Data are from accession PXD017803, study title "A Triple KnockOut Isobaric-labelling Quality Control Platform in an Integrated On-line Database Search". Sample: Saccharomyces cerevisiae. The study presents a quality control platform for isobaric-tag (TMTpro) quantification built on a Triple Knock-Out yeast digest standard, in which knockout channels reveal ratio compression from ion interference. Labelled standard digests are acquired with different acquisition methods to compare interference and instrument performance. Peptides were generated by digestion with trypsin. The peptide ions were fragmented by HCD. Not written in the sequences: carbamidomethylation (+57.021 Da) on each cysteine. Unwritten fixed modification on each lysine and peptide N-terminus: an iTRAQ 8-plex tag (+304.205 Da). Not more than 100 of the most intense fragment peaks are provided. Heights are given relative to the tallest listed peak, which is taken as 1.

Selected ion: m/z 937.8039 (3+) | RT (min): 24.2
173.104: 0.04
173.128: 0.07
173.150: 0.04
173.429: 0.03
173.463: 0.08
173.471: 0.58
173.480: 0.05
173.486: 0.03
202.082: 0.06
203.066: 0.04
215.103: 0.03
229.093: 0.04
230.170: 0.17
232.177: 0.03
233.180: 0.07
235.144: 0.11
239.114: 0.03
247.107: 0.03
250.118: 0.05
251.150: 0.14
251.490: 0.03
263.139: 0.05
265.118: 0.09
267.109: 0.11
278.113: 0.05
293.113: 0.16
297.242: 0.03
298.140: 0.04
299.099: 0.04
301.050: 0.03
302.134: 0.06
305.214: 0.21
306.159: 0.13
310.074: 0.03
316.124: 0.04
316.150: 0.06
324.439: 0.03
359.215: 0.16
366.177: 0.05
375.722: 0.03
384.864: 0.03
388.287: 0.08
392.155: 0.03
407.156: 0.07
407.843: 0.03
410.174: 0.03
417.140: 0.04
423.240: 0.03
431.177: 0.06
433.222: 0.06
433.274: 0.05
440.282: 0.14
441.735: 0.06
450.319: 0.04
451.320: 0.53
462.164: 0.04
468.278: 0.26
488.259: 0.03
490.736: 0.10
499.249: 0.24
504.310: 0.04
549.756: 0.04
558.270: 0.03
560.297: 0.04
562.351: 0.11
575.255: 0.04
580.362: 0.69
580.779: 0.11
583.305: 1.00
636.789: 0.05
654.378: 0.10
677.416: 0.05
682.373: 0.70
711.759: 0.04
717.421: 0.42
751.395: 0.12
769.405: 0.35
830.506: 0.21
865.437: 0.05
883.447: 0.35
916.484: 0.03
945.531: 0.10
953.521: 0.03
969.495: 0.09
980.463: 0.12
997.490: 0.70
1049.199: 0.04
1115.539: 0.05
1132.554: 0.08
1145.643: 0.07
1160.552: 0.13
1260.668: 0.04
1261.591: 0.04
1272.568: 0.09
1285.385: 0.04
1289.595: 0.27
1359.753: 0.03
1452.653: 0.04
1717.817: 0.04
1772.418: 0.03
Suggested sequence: YDVSNNYEYVDSIDLHEK
Assignment confidence: 99%
Lower-ranked matches: none found
Error: +1.4 ppm; Intensity explained: 73%; Bond coverage: 16 of 17; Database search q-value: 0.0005; Protein: Eukaryotic translation initiation factor 3 subunit I (TIF34, P40217); Location: 180-197; Order taken from the database: S12-I13
Ion assignments:
  583.31 b2
  997.49 b6
  682.37 b3
  580.36 y2
  451.32 y1
  717.42 y3
  883.45 b5
  769.41 b4
  1289.60 b8
  468.28 b1
  830.51 y4
  305.21 cleaved tag
  359.22 y3²⁺
  293.11 internal YE
  251.15 internal LH
  440.28 a1
  1160.55 b7
  980.46 b6-NH3
  751.40 b4-H2O
  267.11 internal HE
  562.35 y2-H2O
  235.14 internal YV-CO
  945.53 y5
  654.38 a3
  265.12 internal YE-CO
  1272.57 b8-NH3
  969.50 a6
  1132.55 a7
  1145.64 y7
  407.16 internal NYE
  431.18 internal DSID
  302.13 internal DVS
  202.08 internal SN
  316.15 internal DSI
  263.14 internal YV
  250.12 internal NY-CO
  366.18 internal DLH
  865.44 b5-H2O
  278.11 internal NY
  1260.67 y8
  316.12 internal SNN
  203.07 internal DS
  1261.59 a8
  229.09 internal NN
  1452.65 b9
  298.14 internal DSI-H2O
  1359.75 y9
  215.10 internal DV
  239.11 internal HE-CO
  392.16 internal NNY